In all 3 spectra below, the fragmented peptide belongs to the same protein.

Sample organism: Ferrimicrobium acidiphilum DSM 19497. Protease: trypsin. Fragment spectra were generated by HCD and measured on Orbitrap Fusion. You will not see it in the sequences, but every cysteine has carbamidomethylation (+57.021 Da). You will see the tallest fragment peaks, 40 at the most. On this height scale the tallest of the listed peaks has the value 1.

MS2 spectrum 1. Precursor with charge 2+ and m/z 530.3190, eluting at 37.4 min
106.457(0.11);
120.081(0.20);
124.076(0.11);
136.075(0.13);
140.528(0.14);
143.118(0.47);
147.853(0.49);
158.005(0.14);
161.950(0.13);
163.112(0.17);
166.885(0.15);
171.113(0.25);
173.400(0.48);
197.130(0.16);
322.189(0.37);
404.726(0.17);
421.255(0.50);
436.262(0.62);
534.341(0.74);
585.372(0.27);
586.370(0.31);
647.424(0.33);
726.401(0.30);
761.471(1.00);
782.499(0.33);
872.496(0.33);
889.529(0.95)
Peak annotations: 120.08 is immonium F; 143.12 is a2; 171.11 is b2; 322.19 is y2; 421.26 is y3; 534.34 is y4; 647.42 is y5; 761.47 is y6; 872.50 is y7-NH3; 889.53 is y7
Best candidate: AVQNLLVFR
Estimated confidence: near certain
Could also be: none

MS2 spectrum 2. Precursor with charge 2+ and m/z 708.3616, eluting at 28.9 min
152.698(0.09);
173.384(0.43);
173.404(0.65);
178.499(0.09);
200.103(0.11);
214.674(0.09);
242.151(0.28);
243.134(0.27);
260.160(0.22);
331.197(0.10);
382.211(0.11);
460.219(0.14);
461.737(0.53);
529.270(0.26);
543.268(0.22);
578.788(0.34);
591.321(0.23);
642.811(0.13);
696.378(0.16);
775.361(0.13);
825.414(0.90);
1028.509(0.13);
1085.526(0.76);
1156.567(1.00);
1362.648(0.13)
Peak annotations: 200.10 is int(AQ); 242.15 is y2-H2O; 243.13 is y2-NH3; 260.16 is y2; 331.20 is y3; 382.21 is b5; 460.22 is int(PYAQ); 461.74 is b10(2+); 543.27 is b11(2+); 578.79 is b12(2+); 591.32 is y5; 642.81 is b13(2+); 696.38 is b8; 825.41 is b9; 1085.53 is b11; 1156.57 is b12
Best candidate: AGGPVKGEEPYAQL
Estimated confidence: near certain
Could also be: none

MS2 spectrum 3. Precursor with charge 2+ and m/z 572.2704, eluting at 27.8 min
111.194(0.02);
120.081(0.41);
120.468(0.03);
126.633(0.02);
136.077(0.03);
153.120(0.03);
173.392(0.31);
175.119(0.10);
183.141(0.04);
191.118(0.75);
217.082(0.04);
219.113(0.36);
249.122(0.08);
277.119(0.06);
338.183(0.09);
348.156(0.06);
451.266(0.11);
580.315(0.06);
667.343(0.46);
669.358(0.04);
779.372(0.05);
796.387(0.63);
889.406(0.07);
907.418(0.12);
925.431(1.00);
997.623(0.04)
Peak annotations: 120.08 is immonium F; 136.08 is immonium Y; 175.12 is y1; 191.12 is a2; 217.08 is int(ES); 219.11 is b2; 249.12 is int(FQ[Deamidated]-CO); 277.12 is int(FQ[Deamidated]); 338.18 is y2; 348.16 is b3; 451.27 is y3; 580.32 is y4; 667.34 is y5; 796.39 is y6; 907.42 is y7-H2O; 925.43 is y7
Best candidate: AFQ[Deamidated]ESQ[Deamidated]IYR
Estimated confidence: near certain
Could also be: none

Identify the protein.
Glucose-6-phosphate 1-dehydrogenase (zwf1, A0A0D8FXE6).

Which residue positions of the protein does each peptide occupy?
AFQESQIYR (155-163), AVQNLLVFR (172-180), AGGPVKGEEPYAQL (384-397).

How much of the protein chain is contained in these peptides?
32 out of 455 residues (7%).